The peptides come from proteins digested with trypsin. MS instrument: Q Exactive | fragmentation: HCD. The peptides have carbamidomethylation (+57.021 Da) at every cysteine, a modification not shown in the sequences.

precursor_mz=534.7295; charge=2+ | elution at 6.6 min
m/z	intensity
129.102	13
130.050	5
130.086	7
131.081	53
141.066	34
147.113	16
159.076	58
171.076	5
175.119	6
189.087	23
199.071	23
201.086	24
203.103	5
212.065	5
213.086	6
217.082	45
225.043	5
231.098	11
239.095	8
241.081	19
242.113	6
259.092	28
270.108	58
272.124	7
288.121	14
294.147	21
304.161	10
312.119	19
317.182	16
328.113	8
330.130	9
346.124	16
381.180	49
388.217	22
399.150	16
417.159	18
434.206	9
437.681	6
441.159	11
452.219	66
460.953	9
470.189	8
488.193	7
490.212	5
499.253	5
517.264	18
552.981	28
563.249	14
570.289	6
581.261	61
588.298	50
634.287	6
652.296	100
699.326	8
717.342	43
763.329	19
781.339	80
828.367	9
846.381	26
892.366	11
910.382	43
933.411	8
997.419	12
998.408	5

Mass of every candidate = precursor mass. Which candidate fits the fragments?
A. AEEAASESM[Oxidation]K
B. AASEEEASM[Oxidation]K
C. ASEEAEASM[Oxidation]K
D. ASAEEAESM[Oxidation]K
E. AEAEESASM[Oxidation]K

Option: C; peptide: ASEEAEASM[Oxidation]K. Matched b and y ions per candidate: 6 for A, 7 for B, 13 for C, 8 for D and 7 for E.

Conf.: 99%
Peak assignments: y1-H2O at 129.102 | y1-NH3 at 130.086 | a2 at 131.081 | b2-H2O at 141.066 | y1 at 147.113 | b2 at 159.076 | internal SE-CO at 189.087 | internal SE-H2O at 199.071 | internal EA at 201.086 | internal SE at 217.082 | internal EE-CO at 231.098 | internal EE-H2O at 241.081 | internal EE at 259.092 | b3-H2O at 270.108 | internal AEA at 272.124 | b3 at 288.121 | y2 at 294.147 | internal EEA-H2O at 312.119 | y3-CH4SO at 317.182 | internal SEE-H2O at 328.113 | internal EEA at 330.130 | internal SEE at 346.124 | y3 at 381.180 | y4-CH4SO at 388.217 | b4-H2O at 399.150 | b4 at 417.159 | y4-H2O at 434.206 | y4 at 452.219 | b5-H2O at 470.189 | b5 at 488.193 | y9-H2O²⁺ at 490.212 | y5-CH4SO at 517.264 | y5-H2O at 563.249 | y5 at 581.261 | y6-CH4SO at 588.298 | y6-H2O at 634.287 | y6 at 652.296 | y7-CH4SO at 717.342 | y7-H2O at 763.329 | y7 at 781.339 | y8-CH4SO at 846.381 | y8-H2O at 892.366 | y8 at 910.382 | y9-CH4SO at 933.411 | y9 at 997.419